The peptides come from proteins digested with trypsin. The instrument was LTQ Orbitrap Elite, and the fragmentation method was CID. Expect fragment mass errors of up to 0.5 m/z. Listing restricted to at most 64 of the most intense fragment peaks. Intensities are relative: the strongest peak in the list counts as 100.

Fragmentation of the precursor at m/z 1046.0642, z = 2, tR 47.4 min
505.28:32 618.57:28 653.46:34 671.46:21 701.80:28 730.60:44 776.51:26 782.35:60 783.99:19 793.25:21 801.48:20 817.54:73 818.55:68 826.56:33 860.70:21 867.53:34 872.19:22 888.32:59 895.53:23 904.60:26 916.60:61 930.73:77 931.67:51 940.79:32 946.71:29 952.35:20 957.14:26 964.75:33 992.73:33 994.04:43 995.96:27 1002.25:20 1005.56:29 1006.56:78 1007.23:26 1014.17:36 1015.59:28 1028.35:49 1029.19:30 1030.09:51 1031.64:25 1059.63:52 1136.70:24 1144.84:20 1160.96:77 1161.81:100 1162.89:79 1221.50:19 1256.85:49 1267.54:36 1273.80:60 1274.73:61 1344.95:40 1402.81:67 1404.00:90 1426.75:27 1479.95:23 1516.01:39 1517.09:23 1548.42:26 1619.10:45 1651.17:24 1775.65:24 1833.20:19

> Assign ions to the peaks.
730.60 [y(6)], 817.54 [y(7) +S], 930.73 [y(8) +I], 1059.63 [y(9) +E], 1160.96 [y(10) +T], 1273.80 [y(11) +L], 1402.81 [y(12) +E], 1516.01 [y(13) +L], 888.32 [y(16) 2+ +AST], 952.35 [y(17) 2+ +Q], 1161.81 [b(11)], 1274.73 [b(12) +I], 1619.10 [b(15) +SKE], 916.60 [b(17) 2+ +NV], 671.46 [b(7)-H2O], 801.48 [b(8)-NH3], 1015.59 [b(10)-NH3], 1162.89 [b(11) isotope], 1517.09 [y(13) isotope]

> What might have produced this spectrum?
STQASTLELTEISKENVLK
Assignment confidence: 0.99

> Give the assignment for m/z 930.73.
The ion at m/z 930.73 is y(8), corresponding to the last 8 residues (ISKENVLK), charge 1+.

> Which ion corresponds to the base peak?
The peak at m/z 1161.81 is the ion b(11), which here means the first 11 residues (STQASTLELTE), charge 1+.

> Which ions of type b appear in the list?
b11, b12, b15 and b17.